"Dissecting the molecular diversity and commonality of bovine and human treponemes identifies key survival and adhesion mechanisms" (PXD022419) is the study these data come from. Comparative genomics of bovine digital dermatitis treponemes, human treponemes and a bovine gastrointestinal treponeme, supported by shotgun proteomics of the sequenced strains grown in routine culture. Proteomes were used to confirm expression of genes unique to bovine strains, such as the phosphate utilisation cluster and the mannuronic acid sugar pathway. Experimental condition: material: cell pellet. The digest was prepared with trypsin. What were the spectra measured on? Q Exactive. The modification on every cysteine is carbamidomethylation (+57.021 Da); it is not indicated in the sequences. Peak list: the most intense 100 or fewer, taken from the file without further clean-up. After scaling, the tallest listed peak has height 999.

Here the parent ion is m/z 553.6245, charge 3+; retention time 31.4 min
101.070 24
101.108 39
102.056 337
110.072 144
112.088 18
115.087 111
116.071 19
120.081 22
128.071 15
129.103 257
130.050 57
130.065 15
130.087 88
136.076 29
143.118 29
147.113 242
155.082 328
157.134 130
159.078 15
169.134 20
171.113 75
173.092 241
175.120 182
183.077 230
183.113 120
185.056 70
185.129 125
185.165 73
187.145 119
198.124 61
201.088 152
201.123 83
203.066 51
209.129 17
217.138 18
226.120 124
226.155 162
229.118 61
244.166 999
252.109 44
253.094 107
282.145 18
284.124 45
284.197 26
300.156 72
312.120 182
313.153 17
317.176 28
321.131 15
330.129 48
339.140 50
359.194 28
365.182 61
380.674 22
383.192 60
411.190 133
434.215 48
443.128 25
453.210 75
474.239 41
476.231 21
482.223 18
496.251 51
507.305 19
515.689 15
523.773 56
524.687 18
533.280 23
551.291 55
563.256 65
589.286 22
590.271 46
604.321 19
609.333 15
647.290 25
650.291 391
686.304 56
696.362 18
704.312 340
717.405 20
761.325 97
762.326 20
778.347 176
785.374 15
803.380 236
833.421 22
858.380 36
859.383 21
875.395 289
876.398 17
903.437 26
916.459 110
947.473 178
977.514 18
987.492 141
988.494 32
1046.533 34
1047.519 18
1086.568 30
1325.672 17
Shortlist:
- EAEVALVGGHSIHDPK | 0.99
Formula: C72H115N21O24 | Monoisotopic mass: 1657.8424 Da | Matched intensity: 45% | Observed mass: 1657.852 Da
Assigned peaks:
imm. K: 101.11
a1: 102.06
imm. H: 110.07
y1-H2O: 129.10
y1-NH3: 130.09
y1: 147.11
a2: 173.09
b2-H2O: 183.08
b2: 201.09
y2-H2O: 226.16
y2: 244.17
internal GGH: 252.11
internal AEV-H2O: 282.15
internal VAL: 284.20
internal AEV: 300.16
b3-H2O: 312.12
b3: 330.13
internal GGHS: 339.14
y3: 359.19
b4-H2O: 411.19
internal SIHD: 453.21
y9++: 474.24
b5-H2O: 482.22
y4: 496.25
y10++: 523.77
y5: 609.33
y6: 696.36
y7: 833.42
y9: 947.47
y10: 1046.53